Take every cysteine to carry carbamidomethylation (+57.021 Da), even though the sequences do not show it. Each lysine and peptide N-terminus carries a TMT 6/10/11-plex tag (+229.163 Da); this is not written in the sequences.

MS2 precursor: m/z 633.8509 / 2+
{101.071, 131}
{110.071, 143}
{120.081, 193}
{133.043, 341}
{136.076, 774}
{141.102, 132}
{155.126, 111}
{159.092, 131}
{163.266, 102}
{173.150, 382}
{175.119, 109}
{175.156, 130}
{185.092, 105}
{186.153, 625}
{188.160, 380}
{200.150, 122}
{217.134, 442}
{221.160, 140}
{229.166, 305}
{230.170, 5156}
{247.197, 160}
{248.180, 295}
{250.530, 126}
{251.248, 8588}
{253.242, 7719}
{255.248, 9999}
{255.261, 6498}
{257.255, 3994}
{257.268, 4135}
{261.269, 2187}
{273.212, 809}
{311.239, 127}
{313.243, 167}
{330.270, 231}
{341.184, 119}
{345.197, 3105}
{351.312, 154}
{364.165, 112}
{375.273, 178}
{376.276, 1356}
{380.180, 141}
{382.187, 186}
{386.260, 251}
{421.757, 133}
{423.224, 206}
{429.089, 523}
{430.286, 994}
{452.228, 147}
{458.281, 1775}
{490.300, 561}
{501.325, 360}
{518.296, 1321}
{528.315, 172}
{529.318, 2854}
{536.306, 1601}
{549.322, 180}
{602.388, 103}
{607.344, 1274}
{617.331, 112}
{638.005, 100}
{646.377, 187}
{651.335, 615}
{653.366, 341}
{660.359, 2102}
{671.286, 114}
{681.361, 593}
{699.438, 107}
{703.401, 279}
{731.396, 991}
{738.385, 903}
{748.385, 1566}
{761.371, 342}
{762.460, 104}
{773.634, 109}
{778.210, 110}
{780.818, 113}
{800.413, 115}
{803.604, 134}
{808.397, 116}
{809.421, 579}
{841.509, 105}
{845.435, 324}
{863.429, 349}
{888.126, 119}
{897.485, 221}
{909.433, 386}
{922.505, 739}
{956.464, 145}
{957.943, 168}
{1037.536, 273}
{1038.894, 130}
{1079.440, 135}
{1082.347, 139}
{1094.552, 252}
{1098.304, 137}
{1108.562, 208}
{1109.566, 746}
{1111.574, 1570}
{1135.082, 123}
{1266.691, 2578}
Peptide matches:
  DLAMACK (confidence 99%)
Mods: only the fixed ones; Precursor error: -0.4 ppm; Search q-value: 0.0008; Protein: ST13 Hsp70 interacting protein (A0A3Q2E096); Organism: Cyprinodon variegatus; Neutral mass: 1265.687 Da
Explained peaks: y1 at 376.276, y2 at 536.306, y3 at 607.344, y4 at 738.385, y5 at 809.421, y6 at 922.505, b1 at 345.197, b2 at 458.281, b3 at 529.318, b4 at 660.359, b5 at 731.396, y2-H2O at 518.296, a2 at 430.286, a3 at 501.325, a5 at 703.401, parent at 1266.691, immonium C(cam) at 133.043, intact tag at 230.170

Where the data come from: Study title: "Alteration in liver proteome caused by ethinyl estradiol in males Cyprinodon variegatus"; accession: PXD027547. Sample source (organism): Cyprinodon variegatus. Conditions of this sample: run type: fraction series; material: liver; sex: male; TMT mix: 5 ethinyl estradiol 100 ng/L pools and 5 solvent control (DMSO) pools; time: 7 days exposure. For digestion, trypsin was used. Run on LTQ Orbitrap Elite.